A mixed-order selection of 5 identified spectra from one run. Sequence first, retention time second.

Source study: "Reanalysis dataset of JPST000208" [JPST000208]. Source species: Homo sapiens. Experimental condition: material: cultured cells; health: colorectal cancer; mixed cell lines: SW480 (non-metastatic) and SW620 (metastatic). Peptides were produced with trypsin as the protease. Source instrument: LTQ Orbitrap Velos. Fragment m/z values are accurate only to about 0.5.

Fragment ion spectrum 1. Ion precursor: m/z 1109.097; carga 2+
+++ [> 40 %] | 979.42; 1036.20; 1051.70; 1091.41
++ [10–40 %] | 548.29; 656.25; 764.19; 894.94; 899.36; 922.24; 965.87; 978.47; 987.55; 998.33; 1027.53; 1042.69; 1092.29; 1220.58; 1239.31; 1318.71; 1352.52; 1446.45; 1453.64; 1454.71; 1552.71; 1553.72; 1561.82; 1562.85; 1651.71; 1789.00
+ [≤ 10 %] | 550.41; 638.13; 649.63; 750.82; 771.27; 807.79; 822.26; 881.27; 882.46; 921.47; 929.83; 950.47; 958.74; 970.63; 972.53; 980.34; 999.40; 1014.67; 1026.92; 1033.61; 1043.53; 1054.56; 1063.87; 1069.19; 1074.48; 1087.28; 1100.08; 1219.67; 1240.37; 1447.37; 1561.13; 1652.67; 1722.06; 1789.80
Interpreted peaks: b_5-H2O = 548.29 | y_5-H2O = 638.13 | y_5 = 656.25 | b_7 = 764.19 | y_6 = 771.27 | y_7-H2O = 881.27 | y_7-NH3 = 882.46 | y_15^2+ = 894.94 | y_7 = 899.36 | b_16^2+ = 929.83 | b_9 = 978.47 | b_17^2+ = 979.42 | y_8 = 998.33 | y_8 isotope = 999.40 | b_18^2+ = 1036.20 | y_18-H2O^2+ = 1042.69 | y_18^2+ = 1051.70 | b_10-NH3 = 1074.48 | b_10 = 1091.41 | b_10 isotope = 1092.29 | precursor-H2O^2+ = 1100.08 | b_11 = 1219.67 | y_10 = 1239.31 | y_10 isotope = 1240.37 | b_12 = 1318.71 | y_11 = 1352.52 | b_13 = 1446.45 | b_13 isotope = 1447.37 | y_12 = 1453.64 | y_12 isotope = 1454.71 | y_13 = 1552.71 | y_13 isotope = 1553.72 | b_14 = 1561.82 | b_14 isotope = 1562.85 | y_14 = 1651.71 | y_14 isotope = 1652.67 | y_15 = 1789.00
Candidate sequences:
* DGQKHVVTLLQVQDC(cam)HVLK (confidence 0.99)
Eluted at 41.5 min

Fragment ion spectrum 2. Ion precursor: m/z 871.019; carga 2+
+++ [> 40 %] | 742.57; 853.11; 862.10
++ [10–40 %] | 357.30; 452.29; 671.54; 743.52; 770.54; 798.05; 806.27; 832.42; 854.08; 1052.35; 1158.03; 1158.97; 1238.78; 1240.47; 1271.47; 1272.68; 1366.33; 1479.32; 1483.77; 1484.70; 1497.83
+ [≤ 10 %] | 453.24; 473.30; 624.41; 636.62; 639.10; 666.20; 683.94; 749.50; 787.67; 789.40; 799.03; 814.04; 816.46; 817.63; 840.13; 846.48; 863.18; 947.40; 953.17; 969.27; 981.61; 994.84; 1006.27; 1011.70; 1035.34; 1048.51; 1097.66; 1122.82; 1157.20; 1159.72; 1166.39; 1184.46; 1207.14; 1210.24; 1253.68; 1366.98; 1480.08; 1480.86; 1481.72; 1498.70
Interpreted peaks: y_3 = 357.30 | b_4-H2O = 452.29 | y_11^2+ = 636.62 | y_6 = 671.54 | y_13^2+ = 742.57 | y_7 = 770.54 | b_14^2+ = 798.05 | precursor-H2O^2+ = 862.10 | y_9 = 1011.70 | y_10 = 1158.97 | b_11-H2O = 1238.78 | y_11-H2O = 1253.68 | b_12-H2O = 1366.98 | b_13-NH3 = 1480.86 | b_13-NH3 isotope = 1481.72 | y_13 = 1483.77 | y_13 isotope = 1484.70 | b_13 = 1497.83 | b_13 isotope = 1498.70
Candidate sequences:
* EKPDIFQLVSVKLPK (confidence 0.99)
Eluted at 66.4 min

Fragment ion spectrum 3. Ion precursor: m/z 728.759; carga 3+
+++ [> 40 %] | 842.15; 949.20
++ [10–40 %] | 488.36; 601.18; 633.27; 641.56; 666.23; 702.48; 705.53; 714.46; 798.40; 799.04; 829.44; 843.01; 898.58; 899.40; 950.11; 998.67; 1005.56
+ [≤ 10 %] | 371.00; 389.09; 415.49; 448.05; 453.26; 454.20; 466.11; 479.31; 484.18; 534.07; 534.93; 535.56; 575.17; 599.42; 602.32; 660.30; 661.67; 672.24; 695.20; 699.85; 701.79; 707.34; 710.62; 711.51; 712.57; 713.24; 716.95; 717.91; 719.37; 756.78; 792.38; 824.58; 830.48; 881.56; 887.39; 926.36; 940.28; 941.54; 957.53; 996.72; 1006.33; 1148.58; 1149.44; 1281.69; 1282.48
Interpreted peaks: b_4 = 389.09 | b_5-H2O = 484.18 | y_4 = 488.36 | y_5 = 601.18 | y_5 isotope = 602.32 | y_16^3+ = 633.27 | y_11^2+ = 641.56 | y_17^3+ = 666.23 | y_12^2+ = 705.53 | b_13-NH3^2+ or b_13-H2O^2+ = 719.37 | b_14^2+ = 792.38 | y_13^2+ = 798.40 | y_7 = 829.44 | y_7 isotope = 830.48 | y_14^2+ = 842.15 | y_15^2+ = 898.58 | b_17^2+ = 941.54 | y_16^2+ = 949.20 | y_8 = 957.53 | y_17^2+ = 998.67 | b_18^2+ = 1005.56 | y_11 = 1281.69
Candidate sequences:
* STVTLSWKPVQKVEIGQKR (confidence 0.99)
Eluted at 40.0 min

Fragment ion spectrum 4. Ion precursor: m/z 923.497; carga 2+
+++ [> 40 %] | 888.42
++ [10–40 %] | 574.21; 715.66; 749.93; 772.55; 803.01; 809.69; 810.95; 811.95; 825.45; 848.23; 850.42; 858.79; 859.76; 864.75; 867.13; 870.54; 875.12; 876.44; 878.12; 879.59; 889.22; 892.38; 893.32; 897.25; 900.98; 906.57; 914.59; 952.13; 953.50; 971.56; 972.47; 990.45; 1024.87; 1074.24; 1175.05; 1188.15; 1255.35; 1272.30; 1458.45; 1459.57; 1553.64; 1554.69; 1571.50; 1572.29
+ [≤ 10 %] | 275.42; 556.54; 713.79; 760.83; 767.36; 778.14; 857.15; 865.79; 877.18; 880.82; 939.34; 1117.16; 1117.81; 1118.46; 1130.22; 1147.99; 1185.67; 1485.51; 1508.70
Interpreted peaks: y_4 = 574.21 | b_14^2+ = 850.42 | b_7-H2O = 857.15 | b_7 = 875.12 | y_8 = 971.56 | y_8 isotope = 972.47 | y_10 = 1185.67 | b_11-NH3 = 1255.35 | b_11 = 1272.30 | b_12 = 1458.45 | y_12 = 1485.51 | b_13-H2O = 1553.64 | b_13-H2O isotope = 1554.69 | b_13 = 1571.50
Candidate sequences:
* IC(cam)SWNVDGLRAWIKK (confidence 0.99)
Eluted at 61.4 min

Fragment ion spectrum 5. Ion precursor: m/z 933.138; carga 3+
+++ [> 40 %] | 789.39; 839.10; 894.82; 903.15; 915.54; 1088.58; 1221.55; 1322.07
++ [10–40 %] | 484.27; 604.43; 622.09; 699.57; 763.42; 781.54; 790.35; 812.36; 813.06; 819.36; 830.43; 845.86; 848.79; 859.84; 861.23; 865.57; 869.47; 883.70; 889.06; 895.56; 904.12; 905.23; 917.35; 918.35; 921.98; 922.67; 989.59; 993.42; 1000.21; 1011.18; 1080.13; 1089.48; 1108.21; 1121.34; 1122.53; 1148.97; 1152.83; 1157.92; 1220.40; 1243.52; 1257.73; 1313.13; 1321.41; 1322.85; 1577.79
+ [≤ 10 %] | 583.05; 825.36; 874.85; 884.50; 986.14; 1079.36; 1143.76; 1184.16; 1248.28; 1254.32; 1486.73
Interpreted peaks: y_5 = 583.05 | b_5 = 622.09 | b_14^2+ = 789.39 | y_15^2+ = 819.36 | y_7 = 825.36 | b_15^2+ = 839.10 | y_16^2+ = 883.70 | y_24^3+ = 894.82 | b_16^2+ = 903.15 | y_8-NH3 = 905.23 | b_8 = 917.35 | y_8 = 921.98 | y_18^2+ = 989.59 | y_9 = 993.42 | y_20^2+ = 1088.58 | b_20^2+ = 1108.21 | y_10 = 1121.34 | y_10 isotope = 1122.53 | y_21^2+ = 1152.83 | b_21^2+ = 1157.92 | y_11 = 1220.40 | b_24^2+ = 1322.07
Candidate sequences:
* DYSKKPTPDKC(cam)AADVKAPLEVAQEH (confidence 0.99)
Eluted at 30.7 min